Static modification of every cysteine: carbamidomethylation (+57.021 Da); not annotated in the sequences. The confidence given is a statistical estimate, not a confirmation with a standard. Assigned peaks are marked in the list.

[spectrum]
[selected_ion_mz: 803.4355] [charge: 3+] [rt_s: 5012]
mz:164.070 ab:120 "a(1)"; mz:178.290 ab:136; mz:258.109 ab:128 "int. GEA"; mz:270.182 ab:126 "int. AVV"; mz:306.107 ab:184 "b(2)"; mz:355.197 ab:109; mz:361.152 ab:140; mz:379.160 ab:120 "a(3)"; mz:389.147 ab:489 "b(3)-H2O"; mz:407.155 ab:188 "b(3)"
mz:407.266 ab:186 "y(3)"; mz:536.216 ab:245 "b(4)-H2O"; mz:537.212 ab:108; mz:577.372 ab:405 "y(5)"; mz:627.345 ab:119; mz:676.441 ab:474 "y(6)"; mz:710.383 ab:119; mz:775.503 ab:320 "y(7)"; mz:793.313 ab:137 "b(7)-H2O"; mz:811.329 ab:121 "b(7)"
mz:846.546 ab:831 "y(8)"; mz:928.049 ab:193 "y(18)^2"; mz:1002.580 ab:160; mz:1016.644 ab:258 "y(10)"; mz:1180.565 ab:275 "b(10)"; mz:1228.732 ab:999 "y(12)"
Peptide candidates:
1. (+27.99)-YNTFGEALKQPDGIAVVGIFLK: fairly confident
Mods: formylation on the N-terminus
Chemical formula: C113H174N26O32
Explained intensity: 87%
Bond coverage: 11 of 21
Protein: Carbonic anhydrase 3 (Ca3, P16015)
Species: Mus musculus
Neutral mass: 2407.285 Da
Residues whose order the peaks leave open: Y1-N2, G5-A7, L8-Q10, P11-D12, G13-I14, G18-I19, F20-K22

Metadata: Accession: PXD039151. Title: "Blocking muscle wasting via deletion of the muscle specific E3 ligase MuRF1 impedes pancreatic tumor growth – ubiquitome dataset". The sample derives from Mus musculus. Recorded for this sample: material: tibialis anterior muscle (pooled); extract: diGly (K-ε-GG) ubiquitin remnant peptide enrichment. The peptides come from proteins digested with trypsin. Peptides were fragmented with HCD and the spectra were recorded on Orbitrap Fusion Lumos.